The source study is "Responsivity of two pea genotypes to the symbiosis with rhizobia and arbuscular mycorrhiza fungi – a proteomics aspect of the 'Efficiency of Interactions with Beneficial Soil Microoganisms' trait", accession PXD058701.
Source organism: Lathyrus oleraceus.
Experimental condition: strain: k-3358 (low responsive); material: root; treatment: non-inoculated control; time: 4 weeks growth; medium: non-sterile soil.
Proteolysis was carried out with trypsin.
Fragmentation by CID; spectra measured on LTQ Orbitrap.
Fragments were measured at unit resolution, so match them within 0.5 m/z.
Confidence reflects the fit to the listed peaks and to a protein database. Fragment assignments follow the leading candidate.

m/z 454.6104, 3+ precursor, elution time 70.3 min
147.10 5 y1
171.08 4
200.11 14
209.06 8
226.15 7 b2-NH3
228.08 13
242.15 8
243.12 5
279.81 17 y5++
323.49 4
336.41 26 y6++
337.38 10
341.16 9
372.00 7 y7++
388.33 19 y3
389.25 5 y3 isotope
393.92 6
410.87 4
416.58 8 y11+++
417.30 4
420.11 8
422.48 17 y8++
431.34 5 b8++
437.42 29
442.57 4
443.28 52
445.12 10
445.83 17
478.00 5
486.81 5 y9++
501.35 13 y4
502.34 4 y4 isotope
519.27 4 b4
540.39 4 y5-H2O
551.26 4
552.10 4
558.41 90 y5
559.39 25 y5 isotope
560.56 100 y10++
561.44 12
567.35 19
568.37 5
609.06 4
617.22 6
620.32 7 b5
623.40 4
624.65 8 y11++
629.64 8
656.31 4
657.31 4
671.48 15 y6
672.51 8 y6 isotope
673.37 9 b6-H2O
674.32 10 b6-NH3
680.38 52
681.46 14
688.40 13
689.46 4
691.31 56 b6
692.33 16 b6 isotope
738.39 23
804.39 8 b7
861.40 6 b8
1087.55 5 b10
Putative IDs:
1) NKFETAIGILKK [99%]
Modified residues: none
Mass error: +1.1 ppm
Explained intensity: 56%
Cleavages seen: 11 of 11
Species: Pisum sativum